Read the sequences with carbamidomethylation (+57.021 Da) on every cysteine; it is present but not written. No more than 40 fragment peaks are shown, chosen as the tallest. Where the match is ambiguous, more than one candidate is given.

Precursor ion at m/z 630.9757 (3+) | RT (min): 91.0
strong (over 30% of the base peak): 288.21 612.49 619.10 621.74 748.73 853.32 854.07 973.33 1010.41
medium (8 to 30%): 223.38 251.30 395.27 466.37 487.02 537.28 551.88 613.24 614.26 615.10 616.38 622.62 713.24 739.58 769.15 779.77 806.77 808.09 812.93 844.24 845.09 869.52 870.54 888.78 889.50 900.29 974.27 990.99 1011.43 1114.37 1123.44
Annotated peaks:
  395.27 y3 +EIK[Label:13C(6)]
  466.37 y4 +A
  537.28 y5 +A
  769.15 y7 +TM
  900.29 y8 +M
  853.32 y15 2+
  888.78 y16 2+ +A
  844.24 b8
  612.49 b11 2+ +FMT
  713.24 b13 2+ +MA
  748.73 b14 2+ +A
  973.33 b9-H2O
  845.09 b8 iso1
  974.27 b9-H2O iso1
Best hit: NATNVEQSFMTMAAEIK[Label:13C(6)] (99%)
PTMs: a heavy SILAC label on K17
Molecular formula: C73[13C]6H129N21O28S2
Theoretical neutral mass: 1889.8959 Da
Mass error: +5.0 ppm
Intensity explained: 35%
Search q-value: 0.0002
Source protein: Ras-related protein Rab-1A (Rab1a, P62821)
Residues: 157-173
Taxon: Mus musculus
Measured neutral mass: 1889.905 Da

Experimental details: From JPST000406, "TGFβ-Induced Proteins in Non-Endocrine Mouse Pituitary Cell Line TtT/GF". The analysed material came from Mus musculus. Sample conditions: strain: TtT/GF; material: cultured cells; silac mix: vehicle (light) and SB431542 TGFβ receptor I inhibitor (heavy); fraction: fraction 4. Digestion of the proteins employed trypsin. Mass spectrometer used: LTQ Orbitrap. Fragment tolerance: 0.5 m/z.